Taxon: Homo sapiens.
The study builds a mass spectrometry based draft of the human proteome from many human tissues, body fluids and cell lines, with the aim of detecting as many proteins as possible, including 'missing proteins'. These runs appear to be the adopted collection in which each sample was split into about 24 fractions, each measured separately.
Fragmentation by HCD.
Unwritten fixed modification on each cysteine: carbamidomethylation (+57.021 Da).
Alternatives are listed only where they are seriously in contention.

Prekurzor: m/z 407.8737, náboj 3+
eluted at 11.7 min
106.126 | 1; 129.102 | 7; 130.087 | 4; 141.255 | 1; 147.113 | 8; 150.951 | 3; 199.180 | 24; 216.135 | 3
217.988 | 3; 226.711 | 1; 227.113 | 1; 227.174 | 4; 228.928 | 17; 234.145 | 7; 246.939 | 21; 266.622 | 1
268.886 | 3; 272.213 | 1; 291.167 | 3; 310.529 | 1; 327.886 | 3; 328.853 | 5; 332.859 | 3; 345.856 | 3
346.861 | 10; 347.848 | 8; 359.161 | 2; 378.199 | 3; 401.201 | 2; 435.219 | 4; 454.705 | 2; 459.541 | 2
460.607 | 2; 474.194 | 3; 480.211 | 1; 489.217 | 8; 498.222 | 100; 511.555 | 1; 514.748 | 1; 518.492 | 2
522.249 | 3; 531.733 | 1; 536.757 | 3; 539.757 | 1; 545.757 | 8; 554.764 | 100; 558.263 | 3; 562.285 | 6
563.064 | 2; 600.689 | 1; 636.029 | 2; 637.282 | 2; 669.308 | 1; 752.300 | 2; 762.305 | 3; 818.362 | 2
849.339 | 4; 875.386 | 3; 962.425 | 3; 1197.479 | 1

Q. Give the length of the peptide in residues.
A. Number of residues: 12.

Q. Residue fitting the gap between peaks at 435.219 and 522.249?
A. They sit 87.030 apart, and that matches serine (S) (residue mass 87.032).

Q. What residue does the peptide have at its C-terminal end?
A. Lysine (K).

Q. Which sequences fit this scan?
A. LLSRDDSGSGSK (0.99)

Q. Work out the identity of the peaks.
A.
- 554.764: y(11) 2+
- 498.222: y(10) 2+
- 199.180: a(2)
- 489.217: y(10)-H2O 2+
- 545.757: y(11)-H2O 2+
- 147.113: y(1)
- 129.102: y(1)-H2O
- 234.145: y(2)
- 227.174: b(2)
- 130.087: y(1)-NH3
- 435.219: y(5)
- 378.199: y(4)
- 291.167: y(3)
- 522.249: y(6)
- 474.194: internal SRDD
- 216.135: y(2)-H2O
- 752.300: y(8)
- 454.705: y(9) 2+
- 637.282: y(7)

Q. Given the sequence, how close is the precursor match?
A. Calculated m/z 407.8738 implies an error of -0.3 ppm.

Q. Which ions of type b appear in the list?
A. b2.

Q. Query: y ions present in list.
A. y1, y2, y3, y4, y5, y6, y7, y8, y9, y10 and y11.

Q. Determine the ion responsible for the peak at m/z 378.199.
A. The ion at m/z 378.199 is y(4), corresponding to the last 4 residues (SGSK), charge 1+.